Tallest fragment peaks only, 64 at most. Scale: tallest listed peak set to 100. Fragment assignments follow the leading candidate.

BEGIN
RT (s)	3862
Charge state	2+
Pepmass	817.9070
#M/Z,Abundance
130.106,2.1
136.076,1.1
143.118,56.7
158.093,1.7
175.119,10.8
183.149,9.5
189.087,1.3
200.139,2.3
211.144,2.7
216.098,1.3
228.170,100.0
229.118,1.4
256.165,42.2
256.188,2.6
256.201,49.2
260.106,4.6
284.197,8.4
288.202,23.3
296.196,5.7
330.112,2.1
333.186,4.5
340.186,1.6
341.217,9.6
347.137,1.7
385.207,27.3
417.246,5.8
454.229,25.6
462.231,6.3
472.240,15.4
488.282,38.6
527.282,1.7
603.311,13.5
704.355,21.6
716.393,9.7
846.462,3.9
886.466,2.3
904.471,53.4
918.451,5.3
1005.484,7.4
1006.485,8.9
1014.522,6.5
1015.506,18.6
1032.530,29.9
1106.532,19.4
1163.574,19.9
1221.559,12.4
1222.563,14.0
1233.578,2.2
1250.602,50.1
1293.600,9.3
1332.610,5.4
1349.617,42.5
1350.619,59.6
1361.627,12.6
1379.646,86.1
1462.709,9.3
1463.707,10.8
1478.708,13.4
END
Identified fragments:
175.12  y_1 +R
288.20  y_2 +I
417.25  y_3 +E
488.28  y_4 +A
603.31  y_5 +D
716.39  y_6 +L
904.47  y_8 +ST
1032.53  y_9 +Q
1163.57  y_10 +M
1250.60  y_11 +S
1379.65  y_12 +E
1478.71  y_13 +V
256.17  b_2 +(cam)-VV
385.21  b_3 +E
472.24  b_4 +S
158.09  y_1-NH3
886.47  y_8-H2O
1014.52  y_9-H2O
1015.51  y_9-NH3
1233.58  y_11-NH3
1361.63  y_12-H2O
454.23  b_4-H2O
228.17  a_2
189.09  ST internal
216.10  QS internal
229.12  VE internal
260.11  MQ internal
347.14  SMQ internal
Likeliest peptide: (cam)-VVESMQSTLDAEIR (confidence 0.85); something else (confidence 0.15)
Modified residues: carbamidomethylation on the N-terminus; Elemental formula: C67H115N19O26S; Backbone bonds with an ion: 12 of 13; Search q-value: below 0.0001; Measured neutral mass: 1633.799 Da; Order not fixed by the main ion series: S7-T8

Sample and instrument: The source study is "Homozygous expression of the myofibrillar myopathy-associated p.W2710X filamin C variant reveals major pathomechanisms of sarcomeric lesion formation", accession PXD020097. This sample is of Mus musculus origin. Digestion of the proteins employed trypsin. Data were collected on Q Exactive.